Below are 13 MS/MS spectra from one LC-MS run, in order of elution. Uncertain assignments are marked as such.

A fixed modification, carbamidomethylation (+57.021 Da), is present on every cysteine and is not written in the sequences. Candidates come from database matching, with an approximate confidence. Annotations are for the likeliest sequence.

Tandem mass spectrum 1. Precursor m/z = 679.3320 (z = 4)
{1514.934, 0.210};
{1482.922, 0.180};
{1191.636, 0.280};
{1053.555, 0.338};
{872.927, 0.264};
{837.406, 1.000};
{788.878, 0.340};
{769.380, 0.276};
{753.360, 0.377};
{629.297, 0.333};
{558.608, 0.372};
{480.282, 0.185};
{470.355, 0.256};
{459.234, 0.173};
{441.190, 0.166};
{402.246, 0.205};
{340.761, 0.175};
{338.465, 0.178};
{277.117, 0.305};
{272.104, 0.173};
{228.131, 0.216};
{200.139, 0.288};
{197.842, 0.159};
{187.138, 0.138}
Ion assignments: 837.406 is y15++ | 753.360 is y13++ | 558.608 is y15+++ | 788.878 is y14++ | 1053.555 is y9 | 200.139 is a2 | 769.380 is y6 | 872.927 is y16++ | 228.131 is b2
Peptide call: QVLGPGQGTMAPAGEEHGVKNHTNQR at M+1 [probable, 90%]
Matched intensity: 53%
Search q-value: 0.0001
Protein match: Cupin type-2 domain-containing protein (NITMOv2_3236, A0A0K2GFA1)
Protein positions: 69-94

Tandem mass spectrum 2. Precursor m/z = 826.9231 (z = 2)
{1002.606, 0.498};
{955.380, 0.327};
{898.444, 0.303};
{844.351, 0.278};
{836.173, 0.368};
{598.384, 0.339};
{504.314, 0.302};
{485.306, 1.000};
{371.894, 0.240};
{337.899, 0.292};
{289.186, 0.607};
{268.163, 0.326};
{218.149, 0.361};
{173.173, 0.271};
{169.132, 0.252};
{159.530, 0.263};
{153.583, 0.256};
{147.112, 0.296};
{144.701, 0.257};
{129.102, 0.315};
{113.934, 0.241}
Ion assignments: 485.306 is y5 | 289.186 is y3 | 1002.606 is y10 | 218.149 is y2 | 598.384 is y6 | 955.380 is b9 | 268.163 is internal PVA | 129.102 is y1-H2O | 147.112 is y1
Peptide call: SASM(ox)EQPAHVIPVAAK at M+1 [probable, 90%]
Matched intensity: 55%
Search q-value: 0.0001
Protein match: Plastocyanin-like domain-containing protein (NITMOv2_3660, A0A0K2GHG0)
Protein positions: 1599-1614

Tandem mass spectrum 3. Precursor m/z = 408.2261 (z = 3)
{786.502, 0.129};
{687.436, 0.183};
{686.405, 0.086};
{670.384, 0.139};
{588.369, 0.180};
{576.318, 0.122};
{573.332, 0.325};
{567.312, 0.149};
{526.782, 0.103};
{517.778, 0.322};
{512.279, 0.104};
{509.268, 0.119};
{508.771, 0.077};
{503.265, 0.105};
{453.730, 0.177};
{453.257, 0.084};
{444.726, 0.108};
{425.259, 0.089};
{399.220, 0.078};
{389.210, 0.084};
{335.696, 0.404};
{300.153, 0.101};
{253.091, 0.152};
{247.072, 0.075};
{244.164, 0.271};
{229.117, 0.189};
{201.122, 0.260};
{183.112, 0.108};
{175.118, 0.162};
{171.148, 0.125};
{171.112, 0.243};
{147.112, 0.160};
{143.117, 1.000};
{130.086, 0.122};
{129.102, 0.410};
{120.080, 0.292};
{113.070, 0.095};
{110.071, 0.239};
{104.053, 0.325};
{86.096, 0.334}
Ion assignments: 143.117 is a2 | 129.102 is y1-H2O | 86.096 is imm. L/I | 517.778 is y9-H2O++ | 171.112 is b2 | 687.436 is y6 | 588.369 is y5 | 147.112 is y1 | 567.312 is y10-H2O++ | 786.502 is y7 | 130.086 is y1-NH3 | 576.318 is y10++ | 526.782 is y9++ | 300.153 is internal VAE | 399.220 is internal VVAE
Peptide call: AVEVVVAELKK with a calcium ion in place of two protons (+37.947 Da); the site is not settled [probable, 90%]
Protein match: Chaperonin GroEL (groEL, A0A0K2G9S5)
Protein positions: 122-132

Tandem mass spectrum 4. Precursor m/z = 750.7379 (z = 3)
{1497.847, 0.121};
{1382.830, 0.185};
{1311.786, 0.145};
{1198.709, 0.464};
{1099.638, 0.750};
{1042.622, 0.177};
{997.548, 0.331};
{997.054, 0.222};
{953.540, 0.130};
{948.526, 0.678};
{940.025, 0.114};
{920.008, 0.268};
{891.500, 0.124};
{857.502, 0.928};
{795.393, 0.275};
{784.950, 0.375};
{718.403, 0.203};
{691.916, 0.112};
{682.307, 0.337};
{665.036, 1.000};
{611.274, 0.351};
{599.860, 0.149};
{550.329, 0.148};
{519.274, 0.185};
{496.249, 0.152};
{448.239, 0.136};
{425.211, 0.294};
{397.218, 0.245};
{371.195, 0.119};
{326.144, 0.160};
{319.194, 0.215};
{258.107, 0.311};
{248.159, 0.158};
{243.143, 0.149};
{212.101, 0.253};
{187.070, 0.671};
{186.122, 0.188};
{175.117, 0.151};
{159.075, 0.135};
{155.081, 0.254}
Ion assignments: 1099.638 is b10 | 175.117 is y1 | 550.329 is b10++ | 1311.786 is b12
Peptide call: ETLLRSVAKTIVEDLQYDR at M+1 [unlikely, 30%]; or AGDVFVVGTFSGRVRALINDR at M+1 [unlikely, 5%]; or other [likely, 65%]

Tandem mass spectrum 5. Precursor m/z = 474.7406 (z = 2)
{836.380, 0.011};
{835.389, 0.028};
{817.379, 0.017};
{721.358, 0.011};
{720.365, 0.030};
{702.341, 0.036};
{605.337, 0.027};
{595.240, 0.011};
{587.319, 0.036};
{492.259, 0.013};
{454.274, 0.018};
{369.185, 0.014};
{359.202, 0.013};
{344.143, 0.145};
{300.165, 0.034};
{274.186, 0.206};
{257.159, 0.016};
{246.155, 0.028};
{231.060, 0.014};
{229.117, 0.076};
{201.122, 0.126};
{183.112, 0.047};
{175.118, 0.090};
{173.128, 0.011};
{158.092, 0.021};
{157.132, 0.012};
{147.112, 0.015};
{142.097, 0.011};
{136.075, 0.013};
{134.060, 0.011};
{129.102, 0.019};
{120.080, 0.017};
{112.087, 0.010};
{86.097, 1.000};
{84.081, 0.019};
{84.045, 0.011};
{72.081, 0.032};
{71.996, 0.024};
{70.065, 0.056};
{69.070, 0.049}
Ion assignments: 86.097 is imm. L/I | 274.186 is y2 | 344.143 is b3 | 201.122 is a2 | 175.118 is y1 | 229.117 is b2 | 72.081 is imm. V | 720.365 is y5 | 835.389 is y6 | 605.337 is y4 | 158.092 is y1-NH3 | 817.379 is y6-H2O | 257.159 is y2-NH3 | 231.060 is internal DD | 112.087 is imm. R-NH3
Peptide call: IDDIW(diox)VR [probable, 90%]
Precursor error: -4.8 ppm
Matched intensity: 77%
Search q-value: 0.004
Protein match: Putative Nitrite oxidoreductase, cytochrome c containing membrane subunit (NITMOv2_3640, A0A0K2GHE3)
Protein positions: 352-358

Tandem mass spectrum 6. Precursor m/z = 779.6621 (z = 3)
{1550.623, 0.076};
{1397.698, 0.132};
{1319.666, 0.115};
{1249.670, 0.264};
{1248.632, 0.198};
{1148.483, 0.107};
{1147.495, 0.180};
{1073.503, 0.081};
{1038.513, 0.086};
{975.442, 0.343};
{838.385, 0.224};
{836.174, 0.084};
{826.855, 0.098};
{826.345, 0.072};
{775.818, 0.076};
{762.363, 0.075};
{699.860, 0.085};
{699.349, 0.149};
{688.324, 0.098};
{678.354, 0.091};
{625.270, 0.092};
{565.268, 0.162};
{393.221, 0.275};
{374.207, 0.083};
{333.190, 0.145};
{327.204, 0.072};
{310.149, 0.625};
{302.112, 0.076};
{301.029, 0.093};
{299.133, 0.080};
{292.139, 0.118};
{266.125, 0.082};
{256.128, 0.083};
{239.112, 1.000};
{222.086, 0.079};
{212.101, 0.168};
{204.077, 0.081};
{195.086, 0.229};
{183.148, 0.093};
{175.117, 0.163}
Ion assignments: 975.442 is y8 | 393.221 is y3 | 838.385 is y7 | 1147.495 is y10 | 175.117 is y1 | 565.268 is y5 | 678.354 is y6 | 299.133 is internal PNS | 1550.623 is y14 | 775.818 is y14++ | 826.345 is y15++
Peptide call: GPNSCAVTACATGN(deam)HCIGDAFR [probable, 85%]; or other [unlikely, 15%]
Precursor error: -3.7 ppm
Matched intensity: 27%
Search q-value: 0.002
Protein match: 3-oxoacyl-[acyl-carrier-protein] synthase 2 (fabF, A0A0K2G906)
Protein positions: 158-179

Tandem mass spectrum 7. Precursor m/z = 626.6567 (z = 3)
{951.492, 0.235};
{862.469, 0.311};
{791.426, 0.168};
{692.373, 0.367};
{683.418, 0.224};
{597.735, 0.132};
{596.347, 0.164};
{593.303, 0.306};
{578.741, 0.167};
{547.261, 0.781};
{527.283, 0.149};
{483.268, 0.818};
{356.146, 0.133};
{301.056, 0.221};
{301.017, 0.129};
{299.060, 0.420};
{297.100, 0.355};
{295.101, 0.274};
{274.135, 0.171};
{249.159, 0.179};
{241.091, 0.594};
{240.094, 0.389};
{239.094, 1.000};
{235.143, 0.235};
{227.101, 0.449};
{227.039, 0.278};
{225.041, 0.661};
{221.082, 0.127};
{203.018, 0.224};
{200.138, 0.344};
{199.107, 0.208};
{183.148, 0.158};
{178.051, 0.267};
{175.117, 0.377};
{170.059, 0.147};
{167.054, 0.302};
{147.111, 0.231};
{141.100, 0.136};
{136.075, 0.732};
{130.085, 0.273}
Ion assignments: 547.261 is y4 | 175.117 is y1 | 692.373 is b6 | 200.138 is a2 | 862.469 is b8 | 593.303 is b5 | 274.135 is y4++ | 791.426 is b7 | 596.347 is y5-CH4SO
Peptide call: NLEVHVVAPEEIPM(ox)QR at M+1 [likely, 65%]; or other [unlikely, 35%]

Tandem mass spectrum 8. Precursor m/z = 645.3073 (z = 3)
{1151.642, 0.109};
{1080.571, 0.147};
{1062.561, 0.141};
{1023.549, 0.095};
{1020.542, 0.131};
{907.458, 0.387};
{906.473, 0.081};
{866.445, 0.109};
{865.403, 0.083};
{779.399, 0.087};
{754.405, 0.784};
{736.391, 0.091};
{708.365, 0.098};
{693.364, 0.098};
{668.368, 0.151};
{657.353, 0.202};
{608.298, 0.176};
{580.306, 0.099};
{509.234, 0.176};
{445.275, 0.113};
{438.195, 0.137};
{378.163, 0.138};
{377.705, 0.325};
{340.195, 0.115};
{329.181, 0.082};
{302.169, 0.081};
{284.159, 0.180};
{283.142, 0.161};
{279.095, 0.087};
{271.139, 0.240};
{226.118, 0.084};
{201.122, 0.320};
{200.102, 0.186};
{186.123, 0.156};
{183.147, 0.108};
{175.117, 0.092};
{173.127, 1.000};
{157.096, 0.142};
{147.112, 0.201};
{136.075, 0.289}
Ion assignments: 173.127 is a2 | 201.122 is b2 | 136.075 is imm. Y | 147.112 is y1 | 284.159 is b3-H2O | 693.364 is b6-H2O | 865.403 is y7 | 302.169 is b3
Peptide call: SLTVYFDDKTNM(ox)DQLK [possible, 55%]; or other [possible, 45%]

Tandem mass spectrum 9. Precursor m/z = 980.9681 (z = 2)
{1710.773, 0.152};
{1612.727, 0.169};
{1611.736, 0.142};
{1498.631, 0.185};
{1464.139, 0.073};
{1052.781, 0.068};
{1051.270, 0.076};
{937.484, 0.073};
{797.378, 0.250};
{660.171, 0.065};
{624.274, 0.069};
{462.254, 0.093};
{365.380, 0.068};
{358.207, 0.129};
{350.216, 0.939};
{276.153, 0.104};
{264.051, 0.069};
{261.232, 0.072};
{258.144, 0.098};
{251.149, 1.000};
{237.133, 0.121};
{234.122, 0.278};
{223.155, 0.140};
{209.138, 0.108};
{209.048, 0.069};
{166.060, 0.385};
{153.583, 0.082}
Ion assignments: 251.149 is b2 | 350.216 is b3 | 797.378 is y7 | 1498.631 is y14 | 1612.727 is y15 13C | 1710.773 is y16 | 1611.736 is y15 | 223.155 is a2 | 237.133 is internal HV | 209.138 is internal HV-CO | 276.153 is y2 | 258.144 is y2-H2O | 462.254 is y4
Peptide call: IHVIGASNEQN(deam)GMFSVEK [probable, 85%]; or other [unlikely, 15%]
Precursor error: -7.3 ppm
Matched intensity: 69%
Protein match: Plastocyanin-like domain-containing protein (NITMOv2_3660, A0A0K2GHG0)
Protein positions: 1499-1516

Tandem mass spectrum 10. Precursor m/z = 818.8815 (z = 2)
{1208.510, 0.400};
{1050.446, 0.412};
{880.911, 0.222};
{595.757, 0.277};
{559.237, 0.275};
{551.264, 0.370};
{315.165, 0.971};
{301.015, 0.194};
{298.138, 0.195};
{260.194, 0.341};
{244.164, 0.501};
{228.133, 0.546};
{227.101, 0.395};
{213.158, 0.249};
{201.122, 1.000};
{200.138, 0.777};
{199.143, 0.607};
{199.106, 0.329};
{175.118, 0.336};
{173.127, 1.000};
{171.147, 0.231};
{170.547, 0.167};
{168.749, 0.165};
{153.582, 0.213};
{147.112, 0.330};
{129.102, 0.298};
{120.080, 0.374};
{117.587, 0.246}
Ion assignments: 173.127 is a2 | 201.122 is b2 | 315.165 is b3 | 200.138 is internal IN-CO | 228.133 is internal IN | 244.164 is y2 | 1050.446 is y9 | 1208.510 is y11 | 227.101 is internal PE | 120.080 is imm. F | 551.264 is y4 | 147.112 is y1 | 199.106 is internal TP | 129.102 is y1-H2O | 595.757 is y11-H2O++ | 298.138 is b3-NH3
Peptide call: SINIGTPEASDCFPK at M+1 [confident, 99%]
Matched intensity: 72%
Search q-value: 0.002
Protein match: Photosynthesis system II assembly factor Ycf48/Hcf136-like domain-containing protein (NITMOv2_1373, A0A0K2GA26)
Protein positions: 775-789

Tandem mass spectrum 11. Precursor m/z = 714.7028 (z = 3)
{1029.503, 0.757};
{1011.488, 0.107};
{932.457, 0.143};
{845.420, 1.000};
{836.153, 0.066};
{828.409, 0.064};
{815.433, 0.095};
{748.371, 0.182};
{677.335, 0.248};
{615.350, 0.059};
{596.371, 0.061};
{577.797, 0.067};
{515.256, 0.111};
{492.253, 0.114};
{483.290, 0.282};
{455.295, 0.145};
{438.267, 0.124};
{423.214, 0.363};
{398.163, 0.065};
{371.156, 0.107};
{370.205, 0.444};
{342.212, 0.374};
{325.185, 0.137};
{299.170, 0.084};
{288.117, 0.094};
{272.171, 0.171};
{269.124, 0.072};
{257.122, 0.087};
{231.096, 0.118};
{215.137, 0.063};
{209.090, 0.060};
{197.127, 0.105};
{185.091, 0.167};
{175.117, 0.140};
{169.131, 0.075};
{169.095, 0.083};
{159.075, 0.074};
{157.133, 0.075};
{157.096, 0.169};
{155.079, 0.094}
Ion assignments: 845.420 is y8 | 1029.503 is y10 | 370.205 is b5 | 342.212 is a5 | 423.214 is y8++ | 483.290 is b6 | 677.335 is y6 | 748.371 is y7 | 272.171 is y2 | 157.096 is internal PS-CO | 185.091 is internal PS | 455.295 is a6 | 932.457 is y9 | 175.117 is y1 | 231.096 is internal TE | 492.253 is y4 | 515.256 is y10++ | 1011.488 is y10-H2O | 197.127 is internal IT-H2O | 288.117 is internal TEG | 257.122 is b4 | 299.170 is internal GAGL | 169.095 is internal PA | 159.075 is internal GT | 215.137 is internal IT | 596.371 is b7
Peptide call: AGAGLIITEGTQPSPAGQGYPR at M+1 [confident, 99%]
Matched intensity: 83%
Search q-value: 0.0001
Protein match: N-ethylmaleimide reductase (nemA, A0A0K2G676)
Protein positions: 49-70

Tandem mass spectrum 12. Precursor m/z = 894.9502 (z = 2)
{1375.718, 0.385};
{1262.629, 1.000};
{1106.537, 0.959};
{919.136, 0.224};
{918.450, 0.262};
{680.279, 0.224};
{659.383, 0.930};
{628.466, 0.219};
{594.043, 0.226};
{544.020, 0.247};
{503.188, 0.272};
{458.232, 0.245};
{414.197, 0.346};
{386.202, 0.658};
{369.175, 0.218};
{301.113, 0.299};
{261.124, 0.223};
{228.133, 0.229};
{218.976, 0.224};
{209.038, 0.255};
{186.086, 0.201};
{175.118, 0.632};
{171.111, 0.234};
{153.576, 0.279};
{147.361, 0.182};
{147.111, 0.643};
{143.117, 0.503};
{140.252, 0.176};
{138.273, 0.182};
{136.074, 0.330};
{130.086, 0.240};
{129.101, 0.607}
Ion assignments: 1262.629 is y13 | 1106.537 is y11 | 659.383 is y6 | 386.202 is a5 | 175.118 is y1 | 143.117 is internal GL-CO | 1375.718 is y14 | 414.197 is b5 | 301.113 is b4 | 918.450 is y9 | 171.111 is internal GL | 228.133 is internal NL | 186.086 is internal AN
Peptide call: AGDGLIGVSTSGN(deam)SANLVR [probable, 85%]; or other [unlikely, 15%]
Precursor error: -8.7 ppm
Matched intensity: 56%
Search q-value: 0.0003
Protein match: Phosphoheptose isomerase (gmhA, A0A088ND31)
Protein positions: 136-154

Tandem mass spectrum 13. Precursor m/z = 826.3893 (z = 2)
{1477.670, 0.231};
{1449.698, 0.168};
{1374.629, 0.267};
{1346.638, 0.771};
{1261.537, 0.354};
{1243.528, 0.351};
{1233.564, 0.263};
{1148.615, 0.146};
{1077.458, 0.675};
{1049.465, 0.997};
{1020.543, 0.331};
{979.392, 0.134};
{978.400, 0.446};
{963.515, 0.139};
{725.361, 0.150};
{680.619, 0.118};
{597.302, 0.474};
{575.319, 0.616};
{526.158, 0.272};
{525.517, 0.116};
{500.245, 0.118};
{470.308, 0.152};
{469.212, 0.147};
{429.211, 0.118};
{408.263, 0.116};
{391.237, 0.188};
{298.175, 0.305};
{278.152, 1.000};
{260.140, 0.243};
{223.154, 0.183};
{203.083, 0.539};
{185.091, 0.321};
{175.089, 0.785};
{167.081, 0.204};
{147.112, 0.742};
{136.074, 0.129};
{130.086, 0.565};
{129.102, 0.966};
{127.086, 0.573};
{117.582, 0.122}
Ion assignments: none made
Peptide call: unidentified

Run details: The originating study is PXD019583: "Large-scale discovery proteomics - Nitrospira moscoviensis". The sample under study is from Nitrospira moscoviensis. Sample conditions: run type: fraction series; strain: M-1; genome: NZ_CP011801.1; material: cells; medium: NOB mineral salts medium with nitrite; setting: membrane bioreactor, steady state; extract: soluble protein fraction, high pH reversed-phase fractionated; fraction: high pH fraction 4. Proteolysis: trypsin. For these measurements the instrument was Q Exactive.